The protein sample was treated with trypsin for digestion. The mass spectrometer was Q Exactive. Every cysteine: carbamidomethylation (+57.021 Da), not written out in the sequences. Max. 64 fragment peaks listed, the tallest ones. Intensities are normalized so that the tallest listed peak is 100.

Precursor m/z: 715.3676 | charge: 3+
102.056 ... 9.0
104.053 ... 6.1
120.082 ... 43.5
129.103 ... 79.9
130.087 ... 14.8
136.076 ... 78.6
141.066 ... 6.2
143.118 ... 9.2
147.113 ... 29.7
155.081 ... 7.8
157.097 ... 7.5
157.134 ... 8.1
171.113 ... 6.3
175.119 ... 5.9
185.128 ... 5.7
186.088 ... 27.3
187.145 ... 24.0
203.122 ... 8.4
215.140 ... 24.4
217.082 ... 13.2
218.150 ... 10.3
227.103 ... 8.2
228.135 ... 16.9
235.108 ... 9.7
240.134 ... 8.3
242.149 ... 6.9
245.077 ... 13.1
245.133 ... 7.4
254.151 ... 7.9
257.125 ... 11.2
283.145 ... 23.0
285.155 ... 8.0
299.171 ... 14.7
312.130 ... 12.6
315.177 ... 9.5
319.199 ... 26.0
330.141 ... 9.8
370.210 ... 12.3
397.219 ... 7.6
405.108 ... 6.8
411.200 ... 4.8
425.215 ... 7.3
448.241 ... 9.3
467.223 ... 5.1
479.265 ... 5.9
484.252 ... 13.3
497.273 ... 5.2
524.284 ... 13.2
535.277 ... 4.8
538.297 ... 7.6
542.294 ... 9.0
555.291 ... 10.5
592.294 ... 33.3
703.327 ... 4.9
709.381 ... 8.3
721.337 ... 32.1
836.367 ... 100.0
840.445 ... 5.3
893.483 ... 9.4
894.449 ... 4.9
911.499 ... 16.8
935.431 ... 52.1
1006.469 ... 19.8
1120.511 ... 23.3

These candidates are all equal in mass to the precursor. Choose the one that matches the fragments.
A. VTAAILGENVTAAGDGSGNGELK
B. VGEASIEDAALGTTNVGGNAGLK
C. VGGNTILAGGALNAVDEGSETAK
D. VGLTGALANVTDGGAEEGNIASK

Choice C (VGGNTILAGGALNAVDEGSETAK). Matched b and y ions: 2 for A, 3 for B, 14 for C and 2 for D.

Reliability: almost certain, 99%
Peaks accounted for:
Imm-E	102.056
a2	129.103
y1-NH3	130.087
AV-CO internal	143.118
y1	147.113
b2	157.097
LA-CO internal	157.134
AV internal	171.113
LA internal	185.128
NA internal	186.088
TI-CO internal	187.145
TI internal	215.140
SE internal	217.082
y2	218.150
LN internal	228.135
LAG internal	242.149
DE internal	245.077
AGGA internal	257.125
NAV internal	285.155
ALN internal	299.171
y3	319.199
GGNT internal	330.141
ALNA internal	370.210
b5-H2O	411.200
y4	448.241
b6-H2O	524.284
y5	535.277
b6	542.294
y6	592.294
y7-H2O	703.327
b8-NH3	709.381
y7	721.337
y8	836.367
b11-H2O	893.483
b11	911.499
y9	935.431
y10	1006.469
y11	1120.511